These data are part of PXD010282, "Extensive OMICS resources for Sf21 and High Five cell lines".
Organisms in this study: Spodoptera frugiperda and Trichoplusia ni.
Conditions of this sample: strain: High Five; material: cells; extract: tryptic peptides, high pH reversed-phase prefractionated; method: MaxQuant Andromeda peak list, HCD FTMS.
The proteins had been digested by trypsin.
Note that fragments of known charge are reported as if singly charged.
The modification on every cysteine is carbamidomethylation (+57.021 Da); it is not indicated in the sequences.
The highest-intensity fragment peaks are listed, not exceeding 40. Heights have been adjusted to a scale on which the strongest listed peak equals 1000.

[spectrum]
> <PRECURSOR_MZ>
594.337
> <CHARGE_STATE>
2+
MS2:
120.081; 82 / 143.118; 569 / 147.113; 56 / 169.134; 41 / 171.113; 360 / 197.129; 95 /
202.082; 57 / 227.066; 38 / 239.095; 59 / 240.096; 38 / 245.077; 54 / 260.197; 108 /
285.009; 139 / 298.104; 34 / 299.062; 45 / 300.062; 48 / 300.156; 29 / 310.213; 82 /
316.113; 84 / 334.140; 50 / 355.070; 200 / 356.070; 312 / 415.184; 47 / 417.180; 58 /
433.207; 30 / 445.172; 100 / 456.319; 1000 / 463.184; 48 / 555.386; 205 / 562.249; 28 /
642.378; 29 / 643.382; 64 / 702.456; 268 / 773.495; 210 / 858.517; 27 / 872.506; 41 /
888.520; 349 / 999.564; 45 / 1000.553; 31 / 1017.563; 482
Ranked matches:
#1 AVEDAFVPVIK 99%
Mods: none
Molecular formula: C56H90N12O16
Explained intensity: 77%
Bond coverage: 8 of 10
Measured neutral mass: 1186.659 Da
Residues the ladder does not order: A1-V2, P8-V9
Labelled peaks: 120.081 = imm F | 143.118 = a2 | 147.113 = y1 | 169.134 = int VP-28 | 171.113 = b2 | 197.129 = int VP | 227.066 = int ED-18 | 245.077 = int ED | 260.197 = y2 | 298.104 = int EDA-18 | 300.156 = b3 | 310.213 = int PVI | 316.113 = int EDA | 334.140 = int DAF | 415.184 = b4 | 433.207 = int DAFV | 456.319 = y4 | 463.184 = int EDAF | 555.386 = y5 | 702.456 = y6 | 773.495 = y7 | 888.520 = y8 | 1017.563 = y9